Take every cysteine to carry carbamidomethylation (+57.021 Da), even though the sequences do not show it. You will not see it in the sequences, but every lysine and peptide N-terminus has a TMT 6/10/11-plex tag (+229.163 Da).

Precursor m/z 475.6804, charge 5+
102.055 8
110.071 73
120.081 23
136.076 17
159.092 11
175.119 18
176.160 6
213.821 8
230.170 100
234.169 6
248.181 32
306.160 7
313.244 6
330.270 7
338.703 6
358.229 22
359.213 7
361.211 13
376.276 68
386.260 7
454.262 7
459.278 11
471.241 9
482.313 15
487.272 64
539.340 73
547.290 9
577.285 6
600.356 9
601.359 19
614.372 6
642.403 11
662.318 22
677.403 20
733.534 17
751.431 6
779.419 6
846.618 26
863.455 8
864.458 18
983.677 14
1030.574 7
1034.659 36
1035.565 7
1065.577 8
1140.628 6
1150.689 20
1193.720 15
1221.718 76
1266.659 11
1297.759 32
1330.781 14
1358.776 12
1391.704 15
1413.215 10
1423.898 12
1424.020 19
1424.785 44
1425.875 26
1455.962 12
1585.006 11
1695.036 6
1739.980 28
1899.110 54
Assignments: {"102.055": "imm. E", "110.071": "imm. H", "159.092": "imm. W", "230.170": "cleaved tag", "361.211": "b1", "376.276": "y1", "547.290": "b2", "662.318": "b3", "733.534": "y2", "846.618": "y3", "983.677": "y4", "1391.704": "b7", "1455.962": "y6", "1585.006": "y7"}
Top candidate: MWDQEKDHLKK - 99%
Modifications: only the fixed ones | Intensity explained: 31% | Bonds covered: 9 of 10 | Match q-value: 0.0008 | Protein match: NADPH-dependent 3-demethoxyubiquinone 3-hydroxylase, mitochondrial (COQ7, Q99807) | Precursor neutral mass: 2373.366 Da

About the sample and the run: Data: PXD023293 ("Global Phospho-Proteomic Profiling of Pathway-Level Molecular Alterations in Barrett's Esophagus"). Species of origin: Homo sapiens. Conditions of this sample: material: esophageal biopsy; multiplexed: Barrett's esophagus, paired adjacent normal and non-Barrett's control biopsies. Proteolytic enzyme: trypsin. MS used: Q Exactive HF-X. These are deconvoluted peaks, so an ion of higher charge, the precursor included, can appear at its 1+ m/z.